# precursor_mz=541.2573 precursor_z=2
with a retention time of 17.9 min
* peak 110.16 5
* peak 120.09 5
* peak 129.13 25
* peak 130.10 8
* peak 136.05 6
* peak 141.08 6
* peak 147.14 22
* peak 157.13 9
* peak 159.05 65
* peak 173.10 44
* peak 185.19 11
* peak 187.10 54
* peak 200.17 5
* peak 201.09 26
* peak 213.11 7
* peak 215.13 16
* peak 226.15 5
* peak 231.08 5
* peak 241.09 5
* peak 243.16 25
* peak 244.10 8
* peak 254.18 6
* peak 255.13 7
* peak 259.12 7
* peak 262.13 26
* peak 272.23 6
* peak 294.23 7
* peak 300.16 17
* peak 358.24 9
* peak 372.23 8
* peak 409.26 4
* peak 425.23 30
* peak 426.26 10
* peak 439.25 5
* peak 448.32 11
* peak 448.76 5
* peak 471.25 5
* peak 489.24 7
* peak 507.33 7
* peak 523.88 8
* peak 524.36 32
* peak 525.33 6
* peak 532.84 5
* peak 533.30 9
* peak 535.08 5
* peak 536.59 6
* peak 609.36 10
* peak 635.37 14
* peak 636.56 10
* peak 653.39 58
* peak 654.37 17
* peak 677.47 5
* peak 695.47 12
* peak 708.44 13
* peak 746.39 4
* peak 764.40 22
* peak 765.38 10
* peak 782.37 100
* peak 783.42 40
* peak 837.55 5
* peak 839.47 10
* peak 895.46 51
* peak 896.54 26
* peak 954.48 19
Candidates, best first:
1. DALEEVYDK, probability 99%
Elemental formula: C47H72N10O19; Theoretical neutral mass: 1080.4975 Da; Intensity explained: 63%; Species: Nitrosopumilus maritimus
Annotation: 782.37 = y6 | 159.05 = a2 | 653.39 = y5 | 187.10 = b2 | 895.46 = y7 | 783.42 = y6 M+1 | 524.36 = y4 | 425.23 = y3 | 262.13 = y2 | 896.54 = y7 M+1 | 129.13 = y1-H2O | 764.40 = y6-H2O | 147.14 = y1 | 300.16 = b3 | 654.37 = y5 M+1 | 635.37 = y5-H2O | 448.32 = y7++ | 426.26 = y3 M+1 | 507.33 = y4-NH3 | 272.23 = a3 | 525.33 = y4 M+1 | 136.05 = immonium Y | 439.25 = y7-H2O++

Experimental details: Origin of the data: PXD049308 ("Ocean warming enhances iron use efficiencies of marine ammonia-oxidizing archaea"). Origin (species): Nitrosopumilus maritimus SCM1. Peptides were produced with trypsin as the protease. Instrument: Orbitrap Fusion. MS2 resolution: low (0.5 m/z tolerance).